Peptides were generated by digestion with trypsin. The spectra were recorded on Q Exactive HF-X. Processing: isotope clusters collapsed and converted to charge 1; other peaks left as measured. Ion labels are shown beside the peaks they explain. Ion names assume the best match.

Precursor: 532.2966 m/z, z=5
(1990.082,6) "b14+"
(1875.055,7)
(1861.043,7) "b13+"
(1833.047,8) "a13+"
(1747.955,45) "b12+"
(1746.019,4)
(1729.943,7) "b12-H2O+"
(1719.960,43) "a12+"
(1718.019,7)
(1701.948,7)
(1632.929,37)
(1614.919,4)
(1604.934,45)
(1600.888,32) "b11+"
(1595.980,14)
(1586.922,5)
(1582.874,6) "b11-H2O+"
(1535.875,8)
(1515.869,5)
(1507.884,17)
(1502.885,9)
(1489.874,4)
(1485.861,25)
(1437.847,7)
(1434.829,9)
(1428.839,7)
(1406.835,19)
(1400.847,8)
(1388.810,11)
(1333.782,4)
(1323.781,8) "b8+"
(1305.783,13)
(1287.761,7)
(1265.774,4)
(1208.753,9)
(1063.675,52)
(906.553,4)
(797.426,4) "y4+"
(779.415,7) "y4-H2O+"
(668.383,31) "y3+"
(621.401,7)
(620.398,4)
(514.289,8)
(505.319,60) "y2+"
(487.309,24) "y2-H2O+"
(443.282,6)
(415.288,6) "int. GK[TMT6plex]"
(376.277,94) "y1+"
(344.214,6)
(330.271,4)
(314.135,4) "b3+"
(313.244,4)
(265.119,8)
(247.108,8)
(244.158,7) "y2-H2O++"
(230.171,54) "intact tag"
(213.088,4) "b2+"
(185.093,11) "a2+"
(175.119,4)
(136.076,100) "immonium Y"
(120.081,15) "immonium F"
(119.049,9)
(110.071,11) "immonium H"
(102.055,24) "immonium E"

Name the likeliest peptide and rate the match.
DPTTGK[TMT6plex]HK[TMT6plex]GYGFIEYEK[TMT6plex], 0.99

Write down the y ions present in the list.
y1, y2, y3 and y4.

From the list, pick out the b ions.
b2, b3, b8, b11, b12, b13 and b14.

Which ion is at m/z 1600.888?
m/z 1600.888 = b11+; the first 11 residues (DPTTGKHKGYG), charge 1+.